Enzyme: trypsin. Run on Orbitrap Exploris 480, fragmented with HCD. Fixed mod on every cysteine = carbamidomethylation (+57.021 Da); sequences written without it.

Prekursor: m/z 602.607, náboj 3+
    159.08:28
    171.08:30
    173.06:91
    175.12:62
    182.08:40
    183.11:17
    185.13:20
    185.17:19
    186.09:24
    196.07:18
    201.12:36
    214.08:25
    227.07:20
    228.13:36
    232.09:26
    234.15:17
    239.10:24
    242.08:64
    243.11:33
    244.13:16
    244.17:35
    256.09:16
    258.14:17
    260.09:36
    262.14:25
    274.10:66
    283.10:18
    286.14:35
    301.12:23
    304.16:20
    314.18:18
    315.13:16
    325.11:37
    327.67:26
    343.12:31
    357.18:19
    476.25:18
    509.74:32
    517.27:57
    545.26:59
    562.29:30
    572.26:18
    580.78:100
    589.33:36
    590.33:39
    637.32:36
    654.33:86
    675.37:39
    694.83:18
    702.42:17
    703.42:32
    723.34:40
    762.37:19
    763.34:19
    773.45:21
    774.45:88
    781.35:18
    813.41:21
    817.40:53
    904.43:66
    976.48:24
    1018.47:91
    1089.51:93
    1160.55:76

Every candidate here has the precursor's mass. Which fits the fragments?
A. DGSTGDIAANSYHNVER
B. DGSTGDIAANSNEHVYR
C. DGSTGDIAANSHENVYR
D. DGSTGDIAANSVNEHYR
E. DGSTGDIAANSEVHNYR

Answer: A

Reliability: 99%
Matched peaks:
* 159.08 = internal-TG
* 173.06 = b(2)
* 175.12 = y(1)
* 185.13 = internal-IA
* 186.09 = internal-AN
* 232.09 = a(3)
* 242.08 = b(3)-H2O
* 256.09 = internal-TGD-H2O
* 260.09 = b(3)
* 274.10 = internal-TGD
* 286.14 = internal-GDI
* 304.16 = y(2)
* 327.67 = y(5)++
* 343.12 = b(4)-H2O
* 357.18 = internal-GDIA
* 509.74 = y(8)++
* 517.27 = y(4)
* 545.26 = y(9)++
* 572.26 = y(10)-NH3++
* 580.78 = y(10)++
* 637.32 = y(11)++
* 654.33 = y(5)
* 694.83 = y(12)++
* 723.34 = y(13)++
* 817.40 = y(6)
* 904.43 = y(7)
* 1018.47 = y(8)
* 1089.51 = y(9)
* 1160.55 = y(10)